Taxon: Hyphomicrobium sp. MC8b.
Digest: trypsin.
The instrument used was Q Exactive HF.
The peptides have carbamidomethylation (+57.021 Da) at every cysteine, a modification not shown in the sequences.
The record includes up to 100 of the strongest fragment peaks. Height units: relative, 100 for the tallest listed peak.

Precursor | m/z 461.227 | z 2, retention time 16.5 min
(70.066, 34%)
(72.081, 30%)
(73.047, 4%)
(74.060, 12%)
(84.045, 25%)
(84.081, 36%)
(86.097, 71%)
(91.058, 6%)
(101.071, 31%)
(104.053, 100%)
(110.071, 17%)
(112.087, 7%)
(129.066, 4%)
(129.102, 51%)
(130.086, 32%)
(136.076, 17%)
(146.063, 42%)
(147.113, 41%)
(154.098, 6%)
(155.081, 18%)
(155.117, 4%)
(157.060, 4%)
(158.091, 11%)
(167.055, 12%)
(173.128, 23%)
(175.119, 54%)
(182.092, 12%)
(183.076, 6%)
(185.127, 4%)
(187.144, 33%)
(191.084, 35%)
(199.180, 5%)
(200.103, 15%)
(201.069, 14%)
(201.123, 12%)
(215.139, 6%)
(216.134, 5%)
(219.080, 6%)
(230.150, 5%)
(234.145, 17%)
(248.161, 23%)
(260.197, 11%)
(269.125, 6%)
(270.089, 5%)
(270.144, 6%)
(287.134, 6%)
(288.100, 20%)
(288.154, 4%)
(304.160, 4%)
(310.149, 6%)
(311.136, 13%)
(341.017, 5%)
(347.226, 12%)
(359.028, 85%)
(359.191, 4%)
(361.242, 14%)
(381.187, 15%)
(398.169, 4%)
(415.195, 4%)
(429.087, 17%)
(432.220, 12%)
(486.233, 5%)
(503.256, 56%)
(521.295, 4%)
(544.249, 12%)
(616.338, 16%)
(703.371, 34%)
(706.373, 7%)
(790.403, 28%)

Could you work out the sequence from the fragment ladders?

Precursor neutral mass is 920.439 Da (m/z 461.227, charge state 2+).

y series, read from the C-terminus, starting from water plus a proton (19.018):
y1 175.119: +156.101 = R
y2 304.160: +129.041 = E
y3 432.220: +128.060 = Q
y4 503.256: +71.036 = A
y5 616.338: +113.082 = L/I
y6 703.371: +87.033 = S
y7 790.403: +87.032 = S
Intact peptide (MH+) less the final y ion: 131.04 = M

The sequence assigned to this spectrum is MSSLAQER, and its computed mass is 920.439 Da. Caveat: nothing in these steps tells L from I.

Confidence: 99%
Peak annotations: 84.045 [E-H2O immonium] | 86.097 [L/I immonium] | 101.071 [Q immonium] | 104.053 [M immonium] | 112.087 [R-NH3 immonium] | 158.091 [y1-NH3] | 175.119 [y1] | 191.084 [a2] | 201.069 [b2-H2O] | 219.080 [b2] | 270.144 [internal-SSL-H2O] | 287.134 [y2-NH3] | 288.100 [b3-H2O] | 288.154 [internal-SSL] | 304.160 [y2] | 359.191 [internal-SSLA] | 415.195 [y3-NH3] | 432.220 [y3] | 486.233 [y4-NH3] | 503.256 [y4] | 616.338 [y5] | 703.371 [y6] | 790.403 [y7]